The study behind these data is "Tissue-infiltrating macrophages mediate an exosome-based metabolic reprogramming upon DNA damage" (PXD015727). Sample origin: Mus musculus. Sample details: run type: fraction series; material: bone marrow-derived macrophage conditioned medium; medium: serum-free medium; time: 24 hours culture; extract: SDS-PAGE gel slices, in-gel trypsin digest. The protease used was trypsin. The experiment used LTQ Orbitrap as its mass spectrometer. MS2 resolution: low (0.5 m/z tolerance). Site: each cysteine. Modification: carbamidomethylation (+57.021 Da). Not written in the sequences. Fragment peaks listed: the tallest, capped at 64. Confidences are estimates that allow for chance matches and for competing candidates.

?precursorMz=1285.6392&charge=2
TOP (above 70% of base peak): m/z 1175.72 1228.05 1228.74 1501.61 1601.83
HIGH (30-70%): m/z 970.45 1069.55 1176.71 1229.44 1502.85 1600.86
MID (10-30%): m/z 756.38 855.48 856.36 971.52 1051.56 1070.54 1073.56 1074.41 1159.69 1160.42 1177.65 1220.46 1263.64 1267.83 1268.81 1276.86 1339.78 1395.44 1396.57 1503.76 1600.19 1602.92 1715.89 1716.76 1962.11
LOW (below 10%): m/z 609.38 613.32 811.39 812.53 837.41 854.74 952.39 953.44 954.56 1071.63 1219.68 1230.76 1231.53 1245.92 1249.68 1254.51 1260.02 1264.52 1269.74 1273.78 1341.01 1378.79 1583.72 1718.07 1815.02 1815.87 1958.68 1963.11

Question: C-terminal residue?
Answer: The residue is arginine (R).

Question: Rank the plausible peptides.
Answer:
- DHGDLAFVDVPNDSSFQIVKNPR [very high]

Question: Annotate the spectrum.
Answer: [(1501.61, "y13"), (1228.05, "y22^2+"), (1601.83, "y14 isotope"), (1175.72, "y10"), (1600.86, "y14"), (1069.55, "b10"), (970.45, "b9"), (1176.71, "y10 isotope"), (971.52, "b9 isotope"), (1073.56, "y19^2+"), (855.48, "b8"), (1070.54, "b10 isotope"), (1715.89, "y15"), (1159.69, "y21^2+"), (1276.86, "parent-18^2+"), (756.38, "b7"), (1962.11, "y17"), (856.36, "b8 isotope"), (1051.56, "b10-18"), (1263.64, "b12-17"), (953.44, "b9-17"), (609.38, "b6"), (952.39, "b9-18"), (1963.11, "y17 isotope"), (1815.02, "y16"), (1815.87, "y16 isotope"), (1264.52, "b12-17 isotope"), (1583.72, "y14-17"), (1273.78, "y11-17"), (613.32, "y5"), (1378.79, "b13-17"), (837.41, "b8-18")]

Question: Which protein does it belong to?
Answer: Arginase-1 (Arg1, Q61176), residues 49 to 71.

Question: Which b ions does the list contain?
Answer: b6, b7, b8, b9 and b10.